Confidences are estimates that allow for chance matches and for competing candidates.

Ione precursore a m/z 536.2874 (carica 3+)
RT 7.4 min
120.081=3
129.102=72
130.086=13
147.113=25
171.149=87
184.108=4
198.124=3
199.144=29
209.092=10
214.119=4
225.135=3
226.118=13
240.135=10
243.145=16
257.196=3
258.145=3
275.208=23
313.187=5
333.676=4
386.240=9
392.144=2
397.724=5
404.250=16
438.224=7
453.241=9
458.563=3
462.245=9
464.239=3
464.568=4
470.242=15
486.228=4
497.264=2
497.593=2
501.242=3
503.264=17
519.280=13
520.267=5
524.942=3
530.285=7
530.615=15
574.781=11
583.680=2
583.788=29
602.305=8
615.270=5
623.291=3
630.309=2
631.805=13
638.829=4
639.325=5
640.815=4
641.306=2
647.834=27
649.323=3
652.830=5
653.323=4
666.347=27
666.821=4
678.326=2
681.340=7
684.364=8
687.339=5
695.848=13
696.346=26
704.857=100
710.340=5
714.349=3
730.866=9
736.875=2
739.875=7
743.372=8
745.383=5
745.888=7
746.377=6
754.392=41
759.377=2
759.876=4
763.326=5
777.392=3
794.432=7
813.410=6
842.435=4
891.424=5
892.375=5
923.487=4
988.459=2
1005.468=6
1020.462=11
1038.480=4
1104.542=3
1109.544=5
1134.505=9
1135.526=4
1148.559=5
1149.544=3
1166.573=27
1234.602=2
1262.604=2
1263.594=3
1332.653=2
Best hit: VVNKGGEEKFDEKK
Chance of being right: 0.99
Elemental formula: C70H115N19O24
Theoretical neutral mass: 1605.8362 Da
Mass error: +2.6 ppm
Matched intensity: 78%
Cleavages seen: 12 of 13
Protein match: Peptidyl-prolyl cis-trans isomerase (Amuc_1282, B2URM2)
Neutral mass: 1605.840 Da
Order not shown by the fragments: G6-E7
Identified fragments: Imm-F = 120.081, y1-H2O = 129.102, y1-NH3 = 130.086, y1 = 147.113, a2 = 171.149, b2 = 199.144, internal VN = 214.119, internal EK-H2O = 240.135, internal NK = 243.145, y2-H2O = 257.196, internal EK = 258.145, y2 = 275.208, b3 = 313.187, y5 2+ = 333.676, y3-H2O = 386.240, internal FDE = 392.144, y6 2+ = 397.724, y3 = 404.250, y7-H2O 2+ = 453.241, y7 2+ = 462.245, y12 3+ = 470.242, y13 3+ = 503.264, y4 = 519.280, parent-H2O 3+ = 530.285, parent-NH3 3+ = 530.615, y10-H2O 2+ = 574.781, y10 2+ = 583.788, b11 2+ = 602.305, y11-H2O 2+ = 638.829, y11-NH3 2+ = 639.325, y11 2+ = 647.834, y5-NH3 = 649.323, y5 = 666.347, b12 2+ = 666.821, b7 = 684.364, y12-H2O 2+ = 695.848, y12-NH3 2+ = 696.346, y12 2+ = 704.857, b13 2+ = 730.866, y13-H2O 2+ = 745.383, y13-H2O 2+ iso1 = 745.888, y13 2+ = 754.392, y6 = 794.432, b8 = 813.410, y7 = 923.487, y9 = 1109.544, y10-H2O = 1148.559, y10-NH3 = 1149.544, y10 = 1166.573, b12 = 1332.653

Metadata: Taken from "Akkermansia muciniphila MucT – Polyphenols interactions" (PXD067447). Taxonomy: Akkermansia muciniphila ATCC BAA-835. Recorded for this sample: strain: MucT (ATCC BAA-835); material: cells; medium: basal medium; treatment: vehicle control; time: 12 h. enzyme=trypsin. Tandem mass spectra were obtained on Orbitrap Exploris 480 by means of HCD fragmentation.